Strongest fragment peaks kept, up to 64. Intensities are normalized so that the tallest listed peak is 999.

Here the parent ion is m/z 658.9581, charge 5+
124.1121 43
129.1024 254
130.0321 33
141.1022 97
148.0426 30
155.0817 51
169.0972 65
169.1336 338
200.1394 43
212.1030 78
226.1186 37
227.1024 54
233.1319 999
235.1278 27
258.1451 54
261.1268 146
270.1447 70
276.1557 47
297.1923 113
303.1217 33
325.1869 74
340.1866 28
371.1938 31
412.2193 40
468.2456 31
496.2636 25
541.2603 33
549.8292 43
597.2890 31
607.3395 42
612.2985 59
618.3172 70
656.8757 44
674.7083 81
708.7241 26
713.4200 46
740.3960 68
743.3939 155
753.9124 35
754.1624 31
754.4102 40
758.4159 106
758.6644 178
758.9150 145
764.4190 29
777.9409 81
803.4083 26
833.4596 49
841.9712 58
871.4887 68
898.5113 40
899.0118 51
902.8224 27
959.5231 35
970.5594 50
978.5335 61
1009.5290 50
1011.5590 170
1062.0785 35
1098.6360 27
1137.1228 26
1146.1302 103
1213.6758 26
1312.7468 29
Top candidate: M[+15.9949]IPGGLSEAKPATPEIQEIVDKVKPQLEEK - 99%
Calculated mass: 3289.7479 Da
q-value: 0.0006
Species: Homo sapiens
Measured neutral mass: 3289.754 Da
Marked peaks: 276.1557 y2 | 743.3939 y6 | 871.4887 y7 | 970.5594 y8 | 549.8292 y9++ | 1213.6758 y10 | 607.3395 y10++ | 1312.7468 y11 | 656.8757 y11++ | 713.4200 y12++ | 777.9409 y13++ | 841.9712 y14++ | 898.5113 y15++ | 1011.5590 y17++ | 674.7083 y17+++ | 1062.0785 y18++ | 1146.1302 y20++ | 764.4190 y20+++ | 902.8224 y24+++ | 959.5231 y26+++ | 978.5335 y27+++ | 261.1268 b2 | 129.1024 y1-H2O | 258.1451 y2-H2O | 833.4596 y14-NH3++ | 1137.1228 y20-H2O++ | 233.1319 a2 | 141.1022 int. PA-CO | 155.0817 int. PG | 169.0972 int. PA | 200.1394 int. AK | 212.1030 int. PGG | 226.1186 int. PQ | 227.1024 int. PE | 270.1447 int. PAT | 297.1923 int. AKP | 325.1869 int. IPGG | 340.1866 int. PEI | 371.1938 int. EIQ | 412.2193 int. PGGLS | 468.2456 int. PEIQ | 541.2603 int. PGGLSE | 597.2890 int. PEIQE | 899.0118 y15++ 13C

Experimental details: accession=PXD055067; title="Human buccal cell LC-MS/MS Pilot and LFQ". This sample is of Homo sapiens origin. Sample conditions: material: buccal epithelial cells; clinical group: healthy control. Protein cleavage by trypsin. Run on Q Exactive HF-X, fragmented with HCD.